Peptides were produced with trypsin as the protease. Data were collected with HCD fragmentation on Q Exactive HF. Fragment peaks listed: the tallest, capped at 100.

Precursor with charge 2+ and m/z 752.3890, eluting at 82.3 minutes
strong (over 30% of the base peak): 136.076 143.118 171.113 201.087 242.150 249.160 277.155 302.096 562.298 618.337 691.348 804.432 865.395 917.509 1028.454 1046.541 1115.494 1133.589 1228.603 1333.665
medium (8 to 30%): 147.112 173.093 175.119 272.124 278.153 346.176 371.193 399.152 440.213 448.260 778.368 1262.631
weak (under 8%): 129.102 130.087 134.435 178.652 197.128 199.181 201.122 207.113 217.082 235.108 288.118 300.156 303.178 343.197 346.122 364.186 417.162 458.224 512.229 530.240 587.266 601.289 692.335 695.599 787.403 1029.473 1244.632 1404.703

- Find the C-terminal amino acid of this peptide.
  K, lysine.

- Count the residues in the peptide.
  Residues: 14.

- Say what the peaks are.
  {"y1+": 147.11, "y2+": 278.15, "y4+": 448.26, "y5+": 562.30, "y6+": 691.35, "y7+": 804.43, "y8+": 917.51, "y9+": 1046.54, "y10+": 1133.59, "y11+": 1262.63, "y12+": 1333.67, "y13+": 1404.70, "b2+": 171.11, "b3+": 242.15, "b4+": 371.19, "b5+": 458.22, "b6+": 587.27, "y1-H2O+": 129.10, "y1-NH3+": 130.09, "y7-NH3+": 787.40, "y11-H2O+": 1244.63, "b5-H2O+": 440.21, "a2+": 143.12, "a4+": 343.20, "int(AE-CO)": 173.09, "int(AE)": 201.09, "int(ES)": 217.08, "int(AAE)": 272.12, "int(AES)": 288.12, "int(ESE)": 346.12, "int(AESE)": 417.16}

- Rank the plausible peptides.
  VAAESEILENGLMK
Probability: 0.99

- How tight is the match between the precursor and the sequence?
  By calculation the m/z is 752.3898, which means an error of -1.1 ppm.